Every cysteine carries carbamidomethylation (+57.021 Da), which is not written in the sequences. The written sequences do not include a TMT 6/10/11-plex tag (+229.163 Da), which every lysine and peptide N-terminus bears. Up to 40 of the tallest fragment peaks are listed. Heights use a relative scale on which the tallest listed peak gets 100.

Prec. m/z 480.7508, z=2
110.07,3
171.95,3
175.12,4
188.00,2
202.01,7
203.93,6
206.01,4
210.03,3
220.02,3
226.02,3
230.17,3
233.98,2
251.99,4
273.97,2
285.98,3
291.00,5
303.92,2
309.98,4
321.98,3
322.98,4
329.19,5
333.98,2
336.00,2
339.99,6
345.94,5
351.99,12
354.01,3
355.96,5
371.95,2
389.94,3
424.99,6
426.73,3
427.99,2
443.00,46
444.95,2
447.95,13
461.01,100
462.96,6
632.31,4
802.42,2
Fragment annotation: 175.12 = y1 +R, 329.19 = y3 +GP, 632.31 = b4, 230.17 = intact tag
Likeliest peptide: SAEDGPR
Est. probability: 90%
Explained intensity: 5%; Backbone bonds with an ion: 2 of 6; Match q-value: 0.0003; Measured neutral mass: 959.487 Da

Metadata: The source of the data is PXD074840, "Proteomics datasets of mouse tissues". Origin (species): Mus musculus. Protease: trypsin. MS instrument: Orbitrap Exploris 240 | fragmentation: HCD.